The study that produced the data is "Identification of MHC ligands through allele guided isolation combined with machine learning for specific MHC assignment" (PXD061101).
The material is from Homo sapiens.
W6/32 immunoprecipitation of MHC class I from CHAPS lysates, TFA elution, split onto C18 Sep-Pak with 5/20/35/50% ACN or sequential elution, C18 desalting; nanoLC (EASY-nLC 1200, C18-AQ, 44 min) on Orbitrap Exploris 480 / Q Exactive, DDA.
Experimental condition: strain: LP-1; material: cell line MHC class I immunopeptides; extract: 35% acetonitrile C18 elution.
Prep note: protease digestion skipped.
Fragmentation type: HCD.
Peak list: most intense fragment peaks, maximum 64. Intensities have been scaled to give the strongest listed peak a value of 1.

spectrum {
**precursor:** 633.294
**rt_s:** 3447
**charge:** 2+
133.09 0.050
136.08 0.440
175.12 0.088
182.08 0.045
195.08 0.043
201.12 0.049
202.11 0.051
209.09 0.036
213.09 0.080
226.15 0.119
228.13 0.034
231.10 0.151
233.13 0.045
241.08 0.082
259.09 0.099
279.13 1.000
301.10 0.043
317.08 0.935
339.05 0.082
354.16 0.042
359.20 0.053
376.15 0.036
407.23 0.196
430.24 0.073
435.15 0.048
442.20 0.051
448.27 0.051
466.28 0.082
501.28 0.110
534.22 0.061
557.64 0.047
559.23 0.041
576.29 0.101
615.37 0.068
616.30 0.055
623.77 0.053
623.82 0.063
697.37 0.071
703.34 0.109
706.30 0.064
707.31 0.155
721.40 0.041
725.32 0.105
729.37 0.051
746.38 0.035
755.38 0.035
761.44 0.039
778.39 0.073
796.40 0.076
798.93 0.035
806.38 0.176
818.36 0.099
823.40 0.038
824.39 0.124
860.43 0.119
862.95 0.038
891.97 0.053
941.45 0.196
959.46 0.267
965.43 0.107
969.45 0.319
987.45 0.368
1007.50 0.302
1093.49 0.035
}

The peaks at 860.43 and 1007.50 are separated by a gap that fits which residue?
The distance between the peaks is 147.07, which fits the residue mass of phenylalanine (F), 147.07.

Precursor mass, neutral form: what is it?
Evaluating 2 × (m/z − 1.00728) gives 1264.573 Da.

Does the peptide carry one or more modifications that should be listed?
No modification to report.

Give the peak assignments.
182.08 -> y1 +Y; 279.13 -> y2 +P; 442.20 -> y3 +Y; 697.37 -> y5 +RV; 860.43 -> y6 +Y; 1007.50 -> y7 +F; 259.09 -> b2 +EE; 725.32 -> b5 +FYR; 824.39 -> b6 +V; 987.45 -> b7 +Y; 241.08 -> b2-H2O; 707.31 -> b5-H2O; 354.16 -> b5-H2O++; 806.38 -> b6-H2O; 969.45 -> b7-H2O; 231.10 -> a2; 796.40 -> a6; 959.46 -> a7; 136.08 -> immonium Y

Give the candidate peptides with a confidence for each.
EEFYRVYPY
Est. probability: 99%

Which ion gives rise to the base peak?
Peak m/z 279.13 -> y2: the last 2 residues (PY), charge 1+.

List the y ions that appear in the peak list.
y1, y2, y3, y5, y6 and y7.